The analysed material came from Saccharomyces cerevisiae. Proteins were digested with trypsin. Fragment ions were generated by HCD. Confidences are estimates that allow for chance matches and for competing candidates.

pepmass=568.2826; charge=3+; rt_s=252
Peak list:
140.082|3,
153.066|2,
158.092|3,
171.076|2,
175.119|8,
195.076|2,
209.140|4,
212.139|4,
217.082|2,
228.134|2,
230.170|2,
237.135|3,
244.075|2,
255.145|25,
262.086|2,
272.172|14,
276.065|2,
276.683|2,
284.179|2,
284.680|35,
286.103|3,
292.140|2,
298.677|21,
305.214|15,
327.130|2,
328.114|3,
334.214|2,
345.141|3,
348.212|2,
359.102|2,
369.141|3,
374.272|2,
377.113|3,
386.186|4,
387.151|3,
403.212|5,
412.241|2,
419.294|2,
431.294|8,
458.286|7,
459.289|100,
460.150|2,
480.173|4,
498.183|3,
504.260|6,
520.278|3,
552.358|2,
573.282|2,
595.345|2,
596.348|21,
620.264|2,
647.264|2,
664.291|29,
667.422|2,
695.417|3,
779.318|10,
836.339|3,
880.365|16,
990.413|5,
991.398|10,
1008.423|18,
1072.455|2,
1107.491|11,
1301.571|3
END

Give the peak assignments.
158.09  y1-NH3
175.12  y1
209.14  internal-HV-CO
217.08  internal-TD
228.13  internal-VQ
237.14  internal-HV
244.08  internal-C[Carbamidomethyl]T-H2O
255.15  y2-NH3
262.09  internal-C[Carbamidomethyl]T
272.17  y2
276.07  internal-DC[Carbamidomethyl]
298.68  b3++
305.21  whole tag
327.13  internal-QTD-H2O
345.14  internal-QTD
348.21  b4++
359.10  internal-TDC[Carbamidomethyl]-H2O
374.27  a1
377.11  internal-TDC[Carbamidomethyl]
386.19  y3-NH3
403.21  y3
412.24  b5++
431.29  a2
459.29  b2
504.26  y4
520.28  b7++
596.35  b3
647.26  y5-NH3
664.29  y5
667.42  a4
695.42  b4
779.32  y6
880.37  y7
990.41  y8-H2O
991.40  y8-NH3
1008.42  y8
1107.49  y9
1301.57  y11

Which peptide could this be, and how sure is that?
[iTRAQ8plex]-PGHVQTDC[Carbamidomethyl]TMPR - 0.99

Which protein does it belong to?
Zinc finger protein GIS2 (GIS2, P53849), residues 31 to 42.